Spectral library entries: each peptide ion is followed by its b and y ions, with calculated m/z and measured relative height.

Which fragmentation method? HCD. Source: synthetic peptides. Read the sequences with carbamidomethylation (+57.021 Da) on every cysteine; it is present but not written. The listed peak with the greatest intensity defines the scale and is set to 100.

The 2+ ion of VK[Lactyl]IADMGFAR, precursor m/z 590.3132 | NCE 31
880.435, Intensität 100 = y8
300.192, Intensität 79 = b2
767.350, Intensität 63 = y7
581.286, Intensität 44 = y5
175.119, Intensität 33 = y1
413.276, Intensität 16 = b3
696.313, Intensität 15 = y6
450.246, Intensität 7 = y4
484.313, Intensität 7 = b4
934.470, Intensität 6 = b8
540.779, Intensität 5 = y9 2+
246.156, Intensität 5 = y2
599.340, Intensität 4 = b5
393.224, Intensität 2 = y3
365.694, Intensität 1 = b6 2+

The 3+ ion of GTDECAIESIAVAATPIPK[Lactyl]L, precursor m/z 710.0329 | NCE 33
429.271, Intensität 100 = y3
332.218, Intensität 14 = y2
215.139, Intensität 8 = y3 2+
639.408, Intensität 6 = y5
132.102, Intensität 4 = y1
159.076, Intensität 3 = b2
740.455, Intensität 3 = y6
403.146, Intensität 3 = b4
542.355, Intensität 2 = y4

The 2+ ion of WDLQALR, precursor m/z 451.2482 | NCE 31
715.410, Intensität 100 = y6
600.383, Intensität 72 = y5
487.299, Intensität 50 = y4
359.240, Intensität 36 = y3
175.119, Intensität 36 = y1
302.114, Intensität 23 = b2
288.203, Intensität 16 = y2
415.198, Intensität 5 = b3
300.695, Intensität 3 = y5 2+
358.208, Intensität 1 = y6 2+
543.256, Intensität 1 = b4
614.293, Intensität 1 = b5

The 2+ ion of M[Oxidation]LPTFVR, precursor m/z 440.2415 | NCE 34
619.356, Intensität 100 = y5
175.119, Intensität 17 = y1
522.303, Intensität 15 = y4
310.182, Intensität 8 = y5 2+
421.256, Intensität 8 = y3
732.440, Intensität 3 = y6
261.127, Intensität 3 = b2
274.187, Intensität 3 = y2
358.180, Intensität 1 = b3